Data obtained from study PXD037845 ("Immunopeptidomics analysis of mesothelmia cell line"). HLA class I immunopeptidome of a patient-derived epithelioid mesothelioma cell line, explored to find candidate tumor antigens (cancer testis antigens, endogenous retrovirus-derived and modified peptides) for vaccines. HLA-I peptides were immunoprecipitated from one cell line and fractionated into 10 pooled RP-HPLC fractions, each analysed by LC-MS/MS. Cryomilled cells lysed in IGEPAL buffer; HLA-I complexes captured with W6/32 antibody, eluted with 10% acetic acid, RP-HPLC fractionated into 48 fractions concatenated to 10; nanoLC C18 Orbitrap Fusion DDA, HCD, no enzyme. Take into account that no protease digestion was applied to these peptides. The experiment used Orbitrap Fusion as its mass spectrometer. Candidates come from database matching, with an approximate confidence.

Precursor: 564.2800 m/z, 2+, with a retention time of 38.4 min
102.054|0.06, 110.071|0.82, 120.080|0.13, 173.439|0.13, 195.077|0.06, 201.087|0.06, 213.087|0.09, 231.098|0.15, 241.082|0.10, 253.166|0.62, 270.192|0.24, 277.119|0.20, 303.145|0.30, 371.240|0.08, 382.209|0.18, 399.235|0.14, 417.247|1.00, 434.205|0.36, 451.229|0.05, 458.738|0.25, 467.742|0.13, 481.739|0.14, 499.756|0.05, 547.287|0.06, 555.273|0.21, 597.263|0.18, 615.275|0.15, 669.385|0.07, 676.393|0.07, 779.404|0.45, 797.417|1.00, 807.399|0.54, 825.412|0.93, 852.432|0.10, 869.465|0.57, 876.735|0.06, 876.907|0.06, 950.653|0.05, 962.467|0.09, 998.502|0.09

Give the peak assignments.
797.417: a7
825.412: b7
110.071: immonium H
869.465: y7
807.399: b7-H2O
303.145: y2
555.273: parent-H2O 2+
597.263: b5-H2O
615.275: b5
231.098: a2
481.739: b8 2+
120.080: immonium F
241.082: b2-H2O
852.432: y7-NH3
962.467: b8
998.502: y8
669.385: y5
201.087: int(EA)
102.054: a1
499.756: y8 2+

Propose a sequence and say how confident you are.
EEAERPLHF
Confidence in the match: 0.99

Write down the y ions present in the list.
y2, y5, y7 and y8.

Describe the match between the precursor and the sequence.
Error in ppm: +4.2 (calculated m/z 564.2776).

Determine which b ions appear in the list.
b5, b7 and b8.